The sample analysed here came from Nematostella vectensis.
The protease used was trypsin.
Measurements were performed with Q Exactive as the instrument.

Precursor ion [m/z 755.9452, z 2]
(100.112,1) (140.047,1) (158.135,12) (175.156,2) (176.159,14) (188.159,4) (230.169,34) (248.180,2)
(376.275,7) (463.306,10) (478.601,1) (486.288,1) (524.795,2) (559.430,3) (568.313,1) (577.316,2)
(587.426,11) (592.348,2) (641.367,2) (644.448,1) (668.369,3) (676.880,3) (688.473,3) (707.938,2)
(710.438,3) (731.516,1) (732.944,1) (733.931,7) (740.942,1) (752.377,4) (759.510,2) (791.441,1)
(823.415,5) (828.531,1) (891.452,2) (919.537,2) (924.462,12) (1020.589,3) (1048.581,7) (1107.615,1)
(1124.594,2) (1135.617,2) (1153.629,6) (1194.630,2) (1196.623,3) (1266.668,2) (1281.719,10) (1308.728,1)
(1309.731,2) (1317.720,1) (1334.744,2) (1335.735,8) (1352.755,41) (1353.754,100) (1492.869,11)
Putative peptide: (+229.16)-K(+229.16)TAC(+57.02)ESK(+229.16)
P(correct): 99%
Modifications: a TMT 6/10/11-plex tag on the N-terminus, a TMT 6/10/11-plex tag on K1, carbamidomethylation on C4 and a TMT 6/10/11-plex tag on K7; Chemical formula: C56[13C]12H118N13[15N]3O19S; Theoretical neutral mass: 1509.8793 Da; Error: -2.3 ppm; Explained intensity: 31%; Cleavages seen: 6 of 6; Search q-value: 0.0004; Precursor neutral mass: 1509.876 Da; Order not shown by the fragments: none
Identified fragments: tag ion (230.169), y6+ (924.462), b1+ (587.426), y2+ (463.306), b5+ (1048.581), y1+ (376.275), y5+ (823.415), y4+ (752.377), b2+ (688.473), a5+ (1020.589), a1+ (559.430), b6+ (1135.617), b3+ (759.510), b4+ (919.537), y3+ (592.348), b5++ (524.795), b6++ (568.313), a6+ (1107.615), a3+ (731.516)